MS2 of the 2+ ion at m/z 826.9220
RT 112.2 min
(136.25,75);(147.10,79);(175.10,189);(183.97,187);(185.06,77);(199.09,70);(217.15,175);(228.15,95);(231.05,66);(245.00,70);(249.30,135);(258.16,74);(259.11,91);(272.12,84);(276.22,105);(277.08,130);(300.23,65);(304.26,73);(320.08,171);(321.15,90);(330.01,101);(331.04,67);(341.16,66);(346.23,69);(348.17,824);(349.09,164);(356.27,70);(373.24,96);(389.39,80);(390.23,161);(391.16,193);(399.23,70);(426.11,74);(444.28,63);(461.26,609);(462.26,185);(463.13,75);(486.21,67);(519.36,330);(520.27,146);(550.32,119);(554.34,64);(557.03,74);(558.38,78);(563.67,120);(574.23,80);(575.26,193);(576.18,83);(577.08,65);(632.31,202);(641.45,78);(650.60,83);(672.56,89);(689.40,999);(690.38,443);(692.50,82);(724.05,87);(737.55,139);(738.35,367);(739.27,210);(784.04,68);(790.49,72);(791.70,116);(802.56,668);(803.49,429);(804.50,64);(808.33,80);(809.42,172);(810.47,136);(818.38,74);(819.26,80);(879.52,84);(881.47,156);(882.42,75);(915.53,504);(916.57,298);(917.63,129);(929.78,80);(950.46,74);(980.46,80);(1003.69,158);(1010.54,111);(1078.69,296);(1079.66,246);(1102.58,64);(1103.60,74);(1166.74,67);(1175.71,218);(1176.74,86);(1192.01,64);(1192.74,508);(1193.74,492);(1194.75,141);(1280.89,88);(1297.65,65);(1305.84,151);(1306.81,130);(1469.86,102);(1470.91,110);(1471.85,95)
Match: (fo)-STMINYLLGLENTR, probability 85% / something unlisted, probability 15%
Elemental formula: C71H117N19O24S | Calculated monoisotopic mass: 1651.8240 Da | Error: +3.3 ppm | Bond coverage: 12 of 13 | Protein's organism: Homo sapiens | Precursor neutral mass: 1651.829 Da | Stretches of unproven order: S1-T2
Peak identities: y1 (175.10), y2 (276.22), y3 (390.23), y4 (519.36), y5 (632.31), y6 (689.40), y7 (802.56), y8 (915.53), y9 (1078.69), y10 (1192.74), y11 (1305.84), b2 (217.15), b3 (348.17), b4 (461.26), b5 (575.26), b6 (738.35), y2-H2O (258.16), y2-NH3 (259.11), y3-NH3 (373.24), b2-H2O (199.09), b5-NH3 (558.38), a3 (320.08), immonium Y (136.25), b4+i (462.26), y4+i (520.27), b5+i (576.18), y6+i (690.38), b6+i (739.27), y7+i (803.49), y8+i (916.57), y9+i (1079.66), y11+i (1306.81)

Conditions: The origin of the sample is Homo sapiens. Conditions of this sample: material: skeletal muscle biopsy; clinical group: healthy (no neuromuscular disorder); extract: whole tissue protein lysate, tryptic digest. Digestion of the proteins employed trypsin. The spectra come from Orbitrap Fusion Lumos, and fragmentation was by HCD. Fragments were measured at unit resolution, so match them within 0.5 m/z.